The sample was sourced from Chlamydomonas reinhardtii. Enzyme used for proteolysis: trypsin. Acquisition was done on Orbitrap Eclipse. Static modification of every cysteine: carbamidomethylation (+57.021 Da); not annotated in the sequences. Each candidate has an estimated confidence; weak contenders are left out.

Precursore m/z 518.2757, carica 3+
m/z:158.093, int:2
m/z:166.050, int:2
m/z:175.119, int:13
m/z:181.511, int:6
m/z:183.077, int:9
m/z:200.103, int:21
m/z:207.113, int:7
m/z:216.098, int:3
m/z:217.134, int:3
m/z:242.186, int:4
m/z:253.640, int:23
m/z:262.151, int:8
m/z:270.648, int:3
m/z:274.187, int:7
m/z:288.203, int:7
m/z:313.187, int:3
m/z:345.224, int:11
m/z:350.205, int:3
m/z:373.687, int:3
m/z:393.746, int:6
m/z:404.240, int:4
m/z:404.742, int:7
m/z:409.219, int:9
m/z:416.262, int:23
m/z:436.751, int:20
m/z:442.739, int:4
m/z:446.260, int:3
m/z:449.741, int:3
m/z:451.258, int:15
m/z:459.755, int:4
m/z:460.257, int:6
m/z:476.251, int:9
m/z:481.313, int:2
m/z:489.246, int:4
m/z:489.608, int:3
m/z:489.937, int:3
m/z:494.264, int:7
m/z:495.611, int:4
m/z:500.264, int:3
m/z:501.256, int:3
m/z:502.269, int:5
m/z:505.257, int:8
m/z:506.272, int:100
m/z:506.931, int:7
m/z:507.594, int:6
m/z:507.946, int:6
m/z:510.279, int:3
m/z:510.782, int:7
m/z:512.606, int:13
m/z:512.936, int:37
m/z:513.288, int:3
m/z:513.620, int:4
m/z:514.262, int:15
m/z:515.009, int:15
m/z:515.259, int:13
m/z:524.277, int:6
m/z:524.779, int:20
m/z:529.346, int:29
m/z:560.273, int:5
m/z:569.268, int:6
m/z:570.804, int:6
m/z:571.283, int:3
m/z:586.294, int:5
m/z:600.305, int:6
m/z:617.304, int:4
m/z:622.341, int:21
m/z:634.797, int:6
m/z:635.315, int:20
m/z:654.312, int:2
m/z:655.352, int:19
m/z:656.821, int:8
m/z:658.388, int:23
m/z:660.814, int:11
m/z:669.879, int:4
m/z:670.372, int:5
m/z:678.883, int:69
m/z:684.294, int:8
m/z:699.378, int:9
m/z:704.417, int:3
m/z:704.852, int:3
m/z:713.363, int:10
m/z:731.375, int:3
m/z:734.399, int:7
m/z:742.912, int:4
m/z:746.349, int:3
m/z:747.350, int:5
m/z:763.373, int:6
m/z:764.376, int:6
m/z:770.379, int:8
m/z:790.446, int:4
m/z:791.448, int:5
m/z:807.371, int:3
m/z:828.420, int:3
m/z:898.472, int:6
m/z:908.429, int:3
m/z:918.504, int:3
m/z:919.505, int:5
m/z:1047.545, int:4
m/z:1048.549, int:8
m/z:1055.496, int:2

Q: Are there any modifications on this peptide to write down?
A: No, none to report.

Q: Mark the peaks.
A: 506.27 y4+, 253.64 y4++, 635.32 y5+, 175.12 y1+, 409.22 y3+, 262.15 y2+, 524.28 b9++, 763.37 y6+, 790.45 b7+, 242.19 b2+, 489.25 y4-NH3+, 1047.55 b9+, 459.76 b8++, 617.30 y5-H2O+, 918.50 b8+, 746.35 y6-NH3+, 481.31 b4-H2O+, 158.09 y1-NH3+

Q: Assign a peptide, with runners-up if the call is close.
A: KLKEFGSQEPFSR, very strong

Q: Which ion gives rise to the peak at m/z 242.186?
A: The peak at m/z 242.186 is b2+: the first 2 residues (KL), charge 1+.

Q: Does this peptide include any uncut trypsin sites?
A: Missed cleavages: 2; C-terminal to K1 and K3.

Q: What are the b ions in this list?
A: b2, b7, b8 and b9.

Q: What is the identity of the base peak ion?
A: Ion y4+ is the peak at m/z 506.272: the last 4 residues (PFSR), charge 1+.